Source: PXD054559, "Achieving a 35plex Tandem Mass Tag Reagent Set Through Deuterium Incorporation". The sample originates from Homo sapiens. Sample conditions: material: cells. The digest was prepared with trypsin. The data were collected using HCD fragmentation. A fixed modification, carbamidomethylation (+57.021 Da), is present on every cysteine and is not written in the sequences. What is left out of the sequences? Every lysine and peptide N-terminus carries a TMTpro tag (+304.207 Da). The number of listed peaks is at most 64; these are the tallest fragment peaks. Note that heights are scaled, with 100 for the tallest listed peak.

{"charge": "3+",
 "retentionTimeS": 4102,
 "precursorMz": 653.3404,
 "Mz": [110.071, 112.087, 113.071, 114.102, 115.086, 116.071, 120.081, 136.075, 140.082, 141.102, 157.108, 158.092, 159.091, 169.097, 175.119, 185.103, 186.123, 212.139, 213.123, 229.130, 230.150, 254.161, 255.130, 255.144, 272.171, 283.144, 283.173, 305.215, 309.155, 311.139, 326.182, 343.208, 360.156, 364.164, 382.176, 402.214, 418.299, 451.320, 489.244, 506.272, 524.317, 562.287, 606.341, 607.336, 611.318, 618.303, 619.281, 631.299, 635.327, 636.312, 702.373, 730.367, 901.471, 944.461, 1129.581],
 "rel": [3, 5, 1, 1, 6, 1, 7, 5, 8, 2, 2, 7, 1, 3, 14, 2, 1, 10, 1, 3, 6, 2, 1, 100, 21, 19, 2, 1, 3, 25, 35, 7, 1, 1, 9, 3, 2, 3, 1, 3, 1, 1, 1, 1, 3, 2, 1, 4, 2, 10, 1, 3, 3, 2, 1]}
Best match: N(-17.03)GDGVVDIGELQEGLR
Confidence: 35%
Other contenders: anything else (prob. 65%)
Observed mass: 1956.999 Da
Peak labels: 175.119 y1, 901.471 y8, 1129.581 y10, 631.299 b4, 730.367 b5, 944.461 b7, 157.108 y1-H2O, 158.092 y1-NH3, 702.373 a5, 112.087 R-NH3 immonium, 305.215 cleaved tag